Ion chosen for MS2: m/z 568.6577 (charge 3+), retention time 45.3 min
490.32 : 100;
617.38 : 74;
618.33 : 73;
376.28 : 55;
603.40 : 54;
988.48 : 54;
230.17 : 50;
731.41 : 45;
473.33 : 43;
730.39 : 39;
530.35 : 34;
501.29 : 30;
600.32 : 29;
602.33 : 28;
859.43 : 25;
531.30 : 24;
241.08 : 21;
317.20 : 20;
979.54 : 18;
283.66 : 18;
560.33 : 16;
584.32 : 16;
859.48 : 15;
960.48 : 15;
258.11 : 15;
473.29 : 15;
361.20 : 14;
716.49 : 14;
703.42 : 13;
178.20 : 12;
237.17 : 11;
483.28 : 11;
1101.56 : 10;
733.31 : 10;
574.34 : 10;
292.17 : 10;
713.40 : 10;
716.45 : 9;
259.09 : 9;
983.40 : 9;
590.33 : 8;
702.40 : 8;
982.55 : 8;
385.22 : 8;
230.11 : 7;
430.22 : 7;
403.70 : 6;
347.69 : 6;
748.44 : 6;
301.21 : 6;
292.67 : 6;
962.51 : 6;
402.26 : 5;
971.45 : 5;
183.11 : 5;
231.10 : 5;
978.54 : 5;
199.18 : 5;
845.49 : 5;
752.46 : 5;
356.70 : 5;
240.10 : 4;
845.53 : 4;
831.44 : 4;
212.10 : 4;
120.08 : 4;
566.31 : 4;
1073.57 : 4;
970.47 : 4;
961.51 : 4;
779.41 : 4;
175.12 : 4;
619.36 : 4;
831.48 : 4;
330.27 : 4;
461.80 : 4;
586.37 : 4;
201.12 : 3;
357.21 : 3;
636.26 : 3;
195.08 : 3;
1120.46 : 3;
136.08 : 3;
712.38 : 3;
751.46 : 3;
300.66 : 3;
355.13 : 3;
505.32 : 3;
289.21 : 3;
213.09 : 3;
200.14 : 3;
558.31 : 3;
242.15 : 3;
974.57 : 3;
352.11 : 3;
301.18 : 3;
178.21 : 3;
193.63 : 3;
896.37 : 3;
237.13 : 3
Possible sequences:
- (tmt)-ATESLQEVSGPK(tmt) 99%
Mods: a TMT 6/10/11-plex tag on the N-terminus and a TMT 6/10/11-plex tag on K12; Elemental formula: C68[13C]8H128N16[15N]2O25; Error: +0.3 ppm; Explained intensity: 38%; Protein: Oxidation resistance protein 1 (Oxr1, Q4KMM3)
Assigned peaks: y(1) (376.28); y(2) (473.33); y(2)++ (237.17); y(3) (530.35); y(4) (617.38); y(5) (716.45); y(6) (845.49); b(1) (301.21); b(2) (402.26); b(3) (531.30); b(4) (618.33); b(5) (731.41); b(6) (859.48); b(4)-H2O (600.32); b(5)-H2O (713.40); a(4) (590.33); a(5) (703.42); a(6) (831.48); intact tag (230.17)

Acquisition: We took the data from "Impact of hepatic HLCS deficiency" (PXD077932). The sample derives from Mus musculus. Sample details: run type: fraction series; material: liver; genotype: Hlcs floxed; time: 24 h fasted; tmt mix: eGFP-injected control and iCre-injected Hlcs liver knockout; fraction: 15. The digesting enzyme was trypsin. The peptide ions were fragmented by HCD; the mass spectrometer was Orbitrap Fusion Lumos.